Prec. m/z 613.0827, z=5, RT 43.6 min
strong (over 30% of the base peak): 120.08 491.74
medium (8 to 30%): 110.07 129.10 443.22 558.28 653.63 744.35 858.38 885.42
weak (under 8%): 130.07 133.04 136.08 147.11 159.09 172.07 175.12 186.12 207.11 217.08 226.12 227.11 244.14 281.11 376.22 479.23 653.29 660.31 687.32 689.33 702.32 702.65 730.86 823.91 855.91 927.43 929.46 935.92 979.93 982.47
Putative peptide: SRWQEGNVFSC[+57.0215]SVM[+15.9949]HEALHNHYTQK
Conf.: confident
Also possible: none
Calculated monoisotopic mass: 3060.3719 Da
Precursor mass error: +1.7 ppm
Protein: Immunoglobulin heavy constant gamma 4 (IGHG4, P01861)
Location: 295-319
Precursor neutral mass: 3060.377 Da
Residues the ladder does not order: S1-R2, W3-Q4, S12-M14, H15-N20, H21-Y22, T23-Q24
Peak assignments:
147.11: y1
376.22: y3
226.12: y5(3+)
689.33: y11(2+)
855.91: y14(2+)
935.92: y15(2+)
653.29: y16(3+)
702.32: y17(3+)
244.14: b2
558.28: b4
687.32: b5
744.35: b6
858.38: b7
479.23: b8(2+)
129.10: y1-18
823.91: y14-64(2+)
227.11: b2-17
172.07: int GN
110.07: Imm-H
120.08: Imm-F
133.04: Imm-C(cam)
136.08: Imm-Y
159.09: Imm-W
653.63: y16(3+)+i

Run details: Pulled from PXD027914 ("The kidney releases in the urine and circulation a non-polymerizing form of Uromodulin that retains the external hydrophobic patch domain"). Taxonomy: Homo sapiens. Sample details: material: urine; method: Orbitrap Exploris 480, FAIMS 3 compensation voltages, 180 min gradient. Protease: trypsin. The fragments were produced by HCD.